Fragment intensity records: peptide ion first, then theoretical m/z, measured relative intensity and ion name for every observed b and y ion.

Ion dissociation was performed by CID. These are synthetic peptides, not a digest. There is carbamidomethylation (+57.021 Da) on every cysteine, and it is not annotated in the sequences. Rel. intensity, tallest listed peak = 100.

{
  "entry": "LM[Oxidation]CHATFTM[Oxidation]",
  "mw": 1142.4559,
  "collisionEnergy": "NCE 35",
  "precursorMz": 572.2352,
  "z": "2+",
  "ions": [[166.053, 27, "y1"], [261.127, 11, "b2"], [267.101, 75, "y2"], [315.130, 3, "b5(2+)"], [362.160, 2, "y6(2+)"], [365.654, 1, "b6(2+)"], [414.169, 53, "y3"], [421.157, 4, "b3"], [439.188, 6, "b7(2+)"], [442.175, 4, "y7(2+)"], [489.712, 53, "b8(2+)"], [515.217, 33, "y4"], [558.216, 18, "b4"], [586.254, 5, "y5"], [629.253, 41, "b5"], [723.313, 5, "y6"], [730.301, 80, "b6"], [877.370, 100, "b7"], [883.344, 34, "y7"], [978.417, 99, "b8"], [1030.379, 2, "y8"]]
}

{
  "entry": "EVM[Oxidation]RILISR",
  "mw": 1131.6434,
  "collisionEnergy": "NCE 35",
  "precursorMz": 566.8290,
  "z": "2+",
  "ions": [[175.119, 16, "y1"], [229.118, 1, "b2"], [262.151, 19, "y2"], [323.173, 1, "b5(2+)"], [375.235, 16, "y3"], [376.154, 4, "b3"], [379.256, 12, "y6(2+)"], [379.715, 12, "b6(2+)"], [436.257, 1, "b7(2+)"], [452.773, 3, "y7(2+)"], [479.773, 2, "b8(2+)"], [488.319, 29, "y4"], [502.308, 100, "y8(2+)"], [532.255, 11, "b4"], [601.403, 26, "y5"], [645.339, 5, "b5"], [757.504, 1, "y6"], [758.423, 8, "b6"], [871.507, 21, "b7"], [958.539, 21, "b8"], [1003.608, 1, "y8"]]
}

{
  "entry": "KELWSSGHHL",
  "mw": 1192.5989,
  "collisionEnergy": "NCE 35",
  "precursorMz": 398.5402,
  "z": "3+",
  "ions": [[132.102, 9, "y1"], [135.084, 1, "y2(2+)"], [186.118, 1, "b3(2+)"], [203.614, 5, "y3(2+)"], [232.124, 18, "y4(2+)"], [258.145, 9, "b2"], [269.161, 23, "y2"], [275.640, 81, "y5(2+)"], [279.158, 32, "b4(2+)"], [319.156, 45, "y6(2+)"], [322.674, 7, "b5(2+)"], [366.190, 2, "b6(2+)"], [371.229, 23, "b3"], [406.220, 15, "y3"], [412.196, 8, "y7(2+)"], [463.230, 82, "b8(2+)"], [463.241, 82, "y4"], [468.738, 33, "y8(2+)"], [531.759, 76, "b9(2+)"], [533.259, 87, "y9(2+)"], [550.273, 100, "y5"], [557.308, 29, "b4"], [637.305, 36, "y6"], [644.340, 16, "b5"], [731.372, 3, "b6"], [788.394, 1, "b7"], [823.385, 4, "y7"], [925.453, 2, "b8"], [936.469, 1, "y8"]]
}

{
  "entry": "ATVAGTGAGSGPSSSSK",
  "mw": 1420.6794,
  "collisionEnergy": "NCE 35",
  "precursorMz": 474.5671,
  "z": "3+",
  "ions": [[147.113, 3, "y1"], [161.092, 1, "y3(2+)"], [173.092, 12, "b2"], [234.145, 2, "y2"], [248.124, 1, "y5(2+)"], [272.160, 7, "b3"], [296.650, 10, "y6(2+)"], [325.161, 14, "y7(2+)"], [343.198, 21, "b4"], [368.677, 6, "y8(2+)"], [397.188, 25, "y9(2+)"], [400.219, 5, "b5"], [408.209, 2, "y4"], [432.707, 5, "y10(2+)"], [461.217, 16, "y11(2+)"], [495.241, 6, "y5"], [501.267, 8, "b6"], [511.741, 5, "y12(2+)"], [540.252, 45, "y13(2+)"], [558.288, 16, "b7"], [575.770, 29, "y14(2+)"], [592.294, 31, "y6"], [625.305, 100, "y15(2+)"], [629.325, 5, "b8"], [649.315, 9, "y7"], [675.828, 2, "y16(2+)"], [686.347, 3, "b9"], [736.347, 1, "y8"], [773.379, 3, "b10"], [793.369, 1, "y9"], [830.400, 1, "b11"], [864.406, 1, "y10"], [921.427, 1, "y11"], [1079.496, 1, "y13"]]
}

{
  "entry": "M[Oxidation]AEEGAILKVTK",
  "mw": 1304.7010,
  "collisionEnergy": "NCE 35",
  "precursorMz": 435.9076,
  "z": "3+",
  "ions": [[147.113, 3, "y1"], [174.118, 1, "y3(2+)"], [219.080, 13, "b2"], [238.166, 3, "y4(2+)"], [248.160, 2, "y2"], [294.708, 8, "y5(2+)"], [347.229, 7, "y3"], [348.122, 8, "b3"], [351.250, 13, "y6(2+)"], [386.768, 3, "y7(2+)"], [475.324, 8, "y4"], [477.165, 3, "b4"], [479.800, 25, "y9(2+)"], [480.247, 20, "b9(2+)"], [529.781, 42, "b10(2+)"], [534.186, 3, "b5"], [544.322, 100, "y10(2+)"], [579.840, 56, "y11(2+)"], [580.305, 56, "b11(2+)"], [588.408, 21, "y5"], [605.224, 8, "b6"], [701.492, 5, "y6"], [718.308, 4, "b7"], [772.529, 1, "y7"], [829.551, 1, "y8"], [831.392, 1, "b8"], [958.593, 1, "y9"], [959.487, 1, "b9"], [1058.555, 1, "b10"]]
}

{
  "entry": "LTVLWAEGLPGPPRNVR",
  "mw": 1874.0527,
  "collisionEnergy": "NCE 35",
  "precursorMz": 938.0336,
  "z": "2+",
  "ions": [[274.187, 1, "y2"], [314.207, 3, "b3"], [388.230, 6, "y3"], [427.292, 5, "b4"], [446.759, 11, "y8(2+)"], [503.301, 5, "y9(2+)"], [531.812, 100, "y10(2+)"], [544.331, 3, "y4"], [596.333, 9, "y11(2+)"], [613.371, 11, "b5"], [631.852, 5, "y12(2+)"], [641.384, 4, "y5"], [684.408, 11, "b6"], [724.891, 18, "y13(2+)"], [738.437, 16, "y6"], [744.422, 4, "b14(2+)"], [781.434, 19, "y14(2+)"], [795.458, 16, "y7"], [801.444, 10, "b15(2+)"], [813.451, 15, "b7"], [830.968, 29, "y15(2+)"], [870.472, 22, "b8"], [881.492, 17, "y16(2+)"], [892.511, 73, "y8"], [983.556, 9, "b9"], [1005.595, 8, "y9"], [1062.617, 57, "y10"], [1080.609, 3, "b10"], [1137.630, 4, "b11"], [1191.659, 11, "y11"], [1262.696, 15, "y12"], [1331.736, 3, "b13"], [1448.776, 8, "y13"], [1487.837, 7, "b14"], [1561.860, 3, "y14"], [1601.880, 10, "b15"], [1700.948, 40, "b16"]]
}